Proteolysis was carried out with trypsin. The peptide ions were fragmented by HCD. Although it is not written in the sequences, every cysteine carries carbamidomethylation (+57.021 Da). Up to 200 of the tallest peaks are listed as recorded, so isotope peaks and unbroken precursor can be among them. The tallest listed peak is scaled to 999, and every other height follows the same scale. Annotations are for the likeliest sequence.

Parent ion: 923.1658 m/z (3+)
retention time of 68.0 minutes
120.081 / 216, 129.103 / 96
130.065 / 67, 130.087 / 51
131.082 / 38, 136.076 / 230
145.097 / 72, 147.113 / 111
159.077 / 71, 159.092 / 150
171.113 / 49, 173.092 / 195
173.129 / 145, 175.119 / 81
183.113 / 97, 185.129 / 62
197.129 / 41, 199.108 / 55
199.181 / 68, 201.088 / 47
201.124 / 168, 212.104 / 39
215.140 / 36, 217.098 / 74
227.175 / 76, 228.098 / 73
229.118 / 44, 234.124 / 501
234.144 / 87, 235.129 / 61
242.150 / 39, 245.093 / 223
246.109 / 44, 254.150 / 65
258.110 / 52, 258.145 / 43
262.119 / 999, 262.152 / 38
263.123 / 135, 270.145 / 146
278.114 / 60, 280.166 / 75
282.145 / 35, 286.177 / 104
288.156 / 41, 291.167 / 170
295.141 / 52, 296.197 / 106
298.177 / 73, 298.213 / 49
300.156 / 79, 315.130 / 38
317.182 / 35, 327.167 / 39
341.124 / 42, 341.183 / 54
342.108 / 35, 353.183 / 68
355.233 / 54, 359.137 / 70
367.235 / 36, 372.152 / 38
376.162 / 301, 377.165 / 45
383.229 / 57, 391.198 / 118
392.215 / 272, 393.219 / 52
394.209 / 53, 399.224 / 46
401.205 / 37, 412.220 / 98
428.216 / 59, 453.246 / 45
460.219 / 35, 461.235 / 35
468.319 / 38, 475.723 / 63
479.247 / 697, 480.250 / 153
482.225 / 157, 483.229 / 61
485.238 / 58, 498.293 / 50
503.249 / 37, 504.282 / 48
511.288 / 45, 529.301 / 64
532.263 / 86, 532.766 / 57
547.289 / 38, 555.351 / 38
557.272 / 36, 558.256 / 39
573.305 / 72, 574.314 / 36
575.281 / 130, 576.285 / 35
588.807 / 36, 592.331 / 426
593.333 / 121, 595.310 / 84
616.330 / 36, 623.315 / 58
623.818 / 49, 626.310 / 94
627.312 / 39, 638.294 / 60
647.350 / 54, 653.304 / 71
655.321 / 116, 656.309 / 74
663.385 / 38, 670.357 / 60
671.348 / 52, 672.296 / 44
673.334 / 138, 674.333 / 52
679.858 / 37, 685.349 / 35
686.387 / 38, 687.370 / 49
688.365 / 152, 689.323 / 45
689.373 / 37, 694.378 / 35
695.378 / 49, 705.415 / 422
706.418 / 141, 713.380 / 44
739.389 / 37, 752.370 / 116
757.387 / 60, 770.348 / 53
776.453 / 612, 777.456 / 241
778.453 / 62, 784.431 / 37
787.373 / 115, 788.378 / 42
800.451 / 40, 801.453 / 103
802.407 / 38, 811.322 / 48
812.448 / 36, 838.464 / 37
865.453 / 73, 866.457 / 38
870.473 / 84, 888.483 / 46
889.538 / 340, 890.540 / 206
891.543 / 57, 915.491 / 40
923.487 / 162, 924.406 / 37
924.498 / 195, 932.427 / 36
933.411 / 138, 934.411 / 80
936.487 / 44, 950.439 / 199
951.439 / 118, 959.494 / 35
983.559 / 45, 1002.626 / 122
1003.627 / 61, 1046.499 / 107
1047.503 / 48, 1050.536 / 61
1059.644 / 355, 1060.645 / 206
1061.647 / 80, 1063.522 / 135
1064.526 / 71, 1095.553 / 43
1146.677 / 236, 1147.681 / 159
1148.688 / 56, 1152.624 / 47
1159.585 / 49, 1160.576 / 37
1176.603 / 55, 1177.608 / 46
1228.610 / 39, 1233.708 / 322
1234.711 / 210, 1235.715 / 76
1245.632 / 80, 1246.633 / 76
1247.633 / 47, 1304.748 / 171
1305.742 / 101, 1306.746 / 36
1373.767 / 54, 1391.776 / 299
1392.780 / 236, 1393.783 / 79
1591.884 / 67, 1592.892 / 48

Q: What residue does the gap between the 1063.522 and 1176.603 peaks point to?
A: Subtraction gives 113.081, which matches the residue mass of leucine or isoleucine (L/I) (113.084).

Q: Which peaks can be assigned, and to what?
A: 147.113 [y1], 234.144 [y2], 291.167 [y3], 392.215 [y4], 479.247 [y5], 592.331 [y6], 705.415 [y7], 776.453 [y8], 889.538 [y9], 1002.626 [y10], 1059.644 [y11], 1146.677 [y12], 1233.708 [y13], 1304.748 [y14], 1391.776 [y15], 1591.884 [y17], 262.119 [b2], 376.162 [b3], 673.334 [b6], 787.373 [b7], 950.439 [b8], 1063.522 [b9], 1176.603 [b10], 129.103 [y1-H2O], 130.087 [y1-NH3], 461.235 [y5-H2O], 288.156 [y6-NH3++], 1373.767 [y15-H2O], 245.093 [b2-NH3], 359.137 [b3-NH3], 655.321 [b6-H2O], 656.309 [b6-NH3], 770.348 [b7-NH3], 932.427 [b8-H2O], 933.411 [b8-NH3], 1046.499 [b9-NH3], 1159.585 [b10-NH3], 1245.632 [b11-H2O], 234.124 [a2], 131.082 [SA-CO internal], 159.077 [SA internal], 171.113 [GL internal], 173.129 [TV-CO internal], 183.113 [TV-H2O internal], 185.129 [IA internal], 199.108 [PT internal], 199.181 [IL-CO internal], 201.124 [TV internal], 212.104 [NP internal], 227.175 [IL internal], 228.098 [SAS-H2O internal], 246.109 [SAS internal], 258.145 [SGL internal], 278.114 [NY internal], 280.166 [PTV-H2O internal], 298.177 [PTV internal], 298.213 [LIA internal], 355.233 [GLIA internal], 391.198 [NYI internal], 412.220 [NPTV internal], 460.219 [FNPT internal], 504.282 [NYIL internal], 575.281 [PTVNY internal], 688.365 [PTVNYI internal], 120.081 [imm(F)], 136.076 [imm(Y)], 235.129 [a2 isotope], 263.123 [b2 isotope], 377.165 [b3 isotope], 393.219 [y4 isotope], 480.250 [y5 isotope], 576.285 [PTVNY internal isotope], 593.333 [y6 isotope], 674.333 [b6 isotope], 689.373 [PTVNYI internal isotope], 706.418 [y7 isotope], 777.456 [y8 isotope], 778.453 [y8 2nd isotope], 788.378 [b7 isotope], 890.540 [y9 isotope], 891.543 [y9 2nd isotope], 934.411 [b8-NH3 isotope], 951.439 [b8 isotope], 1003.627 [y10 isotope], 1047.503 [b9-NH3 isotope], 1060.645 [y11 isotope], 1061.647 [y11 2nd isotope], 1064.526 [b9 isotope], 1147.681 [y12 isotope], 1148.688 [y12 2nd isotope], 1177.608 [b10 isotope], 1234.711 [y13 isotope], 1235.715 [y13 2nd isotope], 1246.633 [b11-H2O isotope], 1247.633 [b11-H2O 2nd isotope], 1305.742 [y14 isotope], 1306.746 [y14 2nd isotope], 1392.780 [y15 isotope], 1393.783 [y15 2nd isotope], 1592.892 [y17 isotope]

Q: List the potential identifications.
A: NFNPTVNYILSISASSGLIALLSTGSK
Reliability: firm